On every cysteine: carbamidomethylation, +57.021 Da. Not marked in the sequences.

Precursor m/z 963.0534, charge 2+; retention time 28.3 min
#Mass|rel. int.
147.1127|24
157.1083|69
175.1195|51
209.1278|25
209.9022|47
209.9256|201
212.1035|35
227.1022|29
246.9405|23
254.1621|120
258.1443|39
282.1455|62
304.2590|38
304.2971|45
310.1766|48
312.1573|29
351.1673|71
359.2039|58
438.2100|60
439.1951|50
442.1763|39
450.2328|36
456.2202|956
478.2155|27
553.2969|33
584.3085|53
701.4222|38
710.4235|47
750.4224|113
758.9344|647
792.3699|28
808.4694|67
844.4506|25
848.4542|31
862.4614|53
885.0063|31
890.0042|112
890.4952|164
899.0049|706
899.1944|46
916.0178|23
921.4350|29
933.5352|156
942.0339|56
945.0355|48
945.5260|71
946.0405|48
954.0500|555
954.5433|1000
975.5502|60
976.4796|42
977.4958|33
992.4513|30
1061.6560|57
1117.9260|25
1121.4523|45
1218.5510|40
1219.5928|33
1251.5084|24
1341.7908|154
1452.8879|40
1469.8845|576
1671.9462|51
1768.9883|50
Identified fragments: 147.1127 y1+, 254.1621 b2+, 310.1766 y2+, 438.2100 b4-H2O+, 439.1951 b4-NH3+, 456.2202 b4+, 553.2969 int PLQDV, 584.3085 b5+, 701.4222 b12++, 750.4224 b13-NH3++, 758.9344 b13++, 808.4694 b14++, 844.4506 y7-H2O+, 862.4614 y7+, 885.0063 y15++, 890.0042 b15++, 933.5352 b8-NH3+, 954.0500 precursor-H2O++, 954.5433 precursor-NH3++, 975.5502 y8+, 1341.7908 y11+, 1469.8845 y12+, 1671.9462 y14+, 1768.9883 y15+
Ranked matches:
1. RPSDKPLRLPLQDVYK (secure)
Mods: none
Elemental formula: C87H145N25O24
Matched intensity: 66%
Cleavages seen: 10 of 15
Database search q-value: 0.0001

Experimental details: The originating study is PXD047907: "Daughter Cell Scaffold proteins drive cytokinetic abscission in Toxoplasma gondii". The sample material stems from Toxoplasma gondii GT1. Sample conditions: material: tachyzoites. The digest was prepared with trypsin. Data were collected on Q Exactive.